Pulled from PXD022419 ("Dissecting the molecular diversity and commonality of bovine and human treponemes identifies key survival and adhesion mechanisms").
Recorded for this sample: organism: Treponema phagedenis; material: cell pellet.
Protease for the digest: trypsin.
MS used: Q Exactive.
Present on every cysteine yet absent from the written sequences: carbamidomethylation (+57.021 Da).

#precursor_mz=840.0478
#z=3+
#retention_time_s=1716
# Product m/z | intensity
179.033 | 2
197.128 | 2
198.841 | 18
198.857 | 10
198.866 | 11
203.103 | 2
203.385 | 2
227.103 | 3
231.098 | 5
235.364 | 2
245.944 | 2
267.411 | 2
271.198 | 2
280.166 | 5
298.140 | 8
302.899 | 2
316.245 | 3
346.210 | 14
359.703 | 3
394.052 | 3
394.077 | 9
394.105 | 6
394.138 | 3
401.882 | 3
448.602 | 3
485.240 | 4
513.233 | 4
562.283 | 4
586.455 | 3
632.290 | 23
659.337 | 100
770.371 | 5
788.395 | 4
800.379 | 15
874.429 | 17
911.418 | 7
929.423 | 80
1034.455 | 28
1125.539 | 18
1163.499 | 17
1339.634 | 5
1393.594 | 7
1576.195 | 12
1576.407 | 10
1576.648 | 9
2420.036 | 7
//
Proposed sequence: KN(+0.98)ESTAPAEPVTEECSQPSEGAAK
Probability: 0.90
Modifications: deamidation on N2 | Chemical formula: C102H164N28O44S | Matched intensity: 72% | Backbone bonds with an ion: 10 of 23 | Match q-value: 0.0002 | From protein: DUF1858 domain-containing protein (FUT82_08660, A0A0B7GPE6) | Location: 414-437 | Neutral mass: 2517.122 Da | Order not shown by the fragments: K1-A6, P7-A8, P10-V11, T12-E13, S16-Q17, S19-E20, G21-K24
Fragment assignments: 659.337 (y7) | 929.423 (b9) | 1034.455 (y10) | 632.290 (b6) | 1125.539 (b11) | 874.429 (y9) | 1163.499 (y11) | 800.379 (b8) | 346.210 (y4) | 298.140 (int PAE) | 911.418 (b9-H2O) | 1393.594 (y13) | 770.371 (y8-NH3) | 231.098 (int TE) | 562.283 (y6) | 513.233 (int PSEGAA) | 227.103 (b2-NH3) | 203.103 (int TE-CO) | 197.128 (int PV)